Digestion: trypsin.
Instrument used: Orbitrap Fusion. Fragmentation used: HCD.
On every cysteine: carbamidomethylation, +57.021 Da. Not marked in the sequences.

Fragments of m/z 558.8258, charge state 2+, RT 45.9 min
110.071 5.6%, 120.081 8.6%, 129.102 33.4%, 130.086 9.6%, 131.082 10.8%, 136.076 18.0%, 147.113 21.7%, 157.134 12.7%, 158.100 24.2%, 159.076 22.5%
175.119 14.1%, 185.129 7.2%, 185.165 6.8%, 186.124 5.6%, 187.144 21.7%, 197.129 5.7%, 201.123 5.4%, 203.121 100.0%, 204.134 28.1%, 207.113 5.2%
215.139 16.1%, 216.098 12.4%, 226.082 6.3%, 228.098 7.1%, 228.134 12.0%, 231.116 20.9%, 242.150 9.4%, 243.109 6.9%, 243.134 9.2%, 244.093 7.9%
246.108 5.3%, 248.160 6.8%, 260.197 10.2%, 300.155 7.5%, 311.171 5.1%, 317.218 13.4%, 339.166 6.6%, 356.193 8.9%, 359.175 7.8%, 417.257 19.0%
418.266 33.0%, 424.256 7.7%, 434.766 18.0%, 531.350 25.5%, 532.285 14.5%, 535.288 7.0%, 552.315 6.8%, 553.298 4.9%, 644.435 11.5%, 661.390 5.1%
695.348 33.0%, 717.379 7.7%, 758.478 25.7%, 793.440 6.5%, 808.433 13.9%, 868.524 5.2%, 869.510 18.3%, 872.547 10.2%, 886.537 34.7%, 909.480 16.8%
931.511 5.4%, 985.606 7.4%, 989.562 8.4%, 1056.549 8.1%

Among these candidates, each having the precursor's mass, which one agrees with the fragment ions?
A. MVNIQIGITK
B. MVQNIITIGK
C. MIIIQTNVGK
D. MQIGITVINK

The answer is MVQNIITIGK, option B. How many b and y ions does each candidate match? 7 for A, 11 for B, 3 for C and 2 for D.

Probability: 99%
Peak assignments: 129.102 [y1-H2O]; 130.086 [y1-NH3]; 147.113 [y1]; 186.124 [y2-H2O]; 187.144 [int IT-CO]; 197.129 [int IT-H2O]; 203.121 [a2]; 204.134 [y2]; 215.139 [int IT]; 228.134 [int VQ]; 231.116 [b2]; 243.109 [int QN]; 317.218 [y3]; 356.193 [int QNI]; 359.175 [b3]; 418.266 [y4]; 434.766 [y8-H2O²⁺]; 531.350 [y5]; 644.435 [y6]; 758.478 [y7]; 868.524 [y8-H2O]; 869.510 [y8-NH3]; 886.537 [y8]; 985.606 [y9]